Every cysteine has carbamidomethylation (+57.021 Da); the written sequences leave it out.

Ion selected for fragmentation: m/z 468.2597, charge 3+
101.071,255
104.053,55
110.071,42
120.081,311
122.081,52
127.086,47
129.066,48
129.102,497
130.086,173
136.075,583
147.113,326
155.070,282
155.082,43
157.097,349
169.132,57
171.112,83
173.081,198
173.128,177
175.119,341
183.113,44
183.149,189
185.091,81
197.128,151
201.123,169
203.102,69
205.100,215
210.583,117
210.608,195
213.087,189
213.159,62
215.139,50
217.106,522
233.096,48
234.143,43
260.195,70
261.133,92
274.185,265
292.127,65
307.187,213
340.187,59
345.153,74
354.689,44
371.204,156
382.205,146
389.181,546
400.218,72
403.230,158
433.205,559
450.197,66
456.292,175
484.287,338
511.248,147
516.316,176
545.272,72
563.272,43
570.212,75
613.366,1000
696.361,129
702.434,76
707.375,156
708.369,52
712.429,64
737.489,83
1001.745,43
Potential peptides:
* IGGATYQVPIEVR	confident
Modified residues: none | Calculated mass: 1401.7616 Da | Precursor mass error: -3.1 ppm | Share of listed intensity explained: 31% | Bond coverage: 9 of 12 | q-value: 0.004 | Stretches of unproven order: I1-G2, G3-T5
Ions assigned:
Q immonium: 101.071
Y immonium: 136.075
b2: 171.112
y1: 175.119
y2: 274.185
y5^2: 307.187
internal-PIE: 340.187
b5-H2O: 382.205
b5: 400.218
y3: 403.230
y4: 516.316
b6-H2O: 545.272
b6: 563.272
y5: 613.366
y6: 712.429

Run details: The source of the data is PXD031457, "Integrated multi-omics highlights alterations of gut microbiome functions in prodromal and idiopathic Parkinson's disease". Cleaved with trypsin. Run on Q Exactive HF.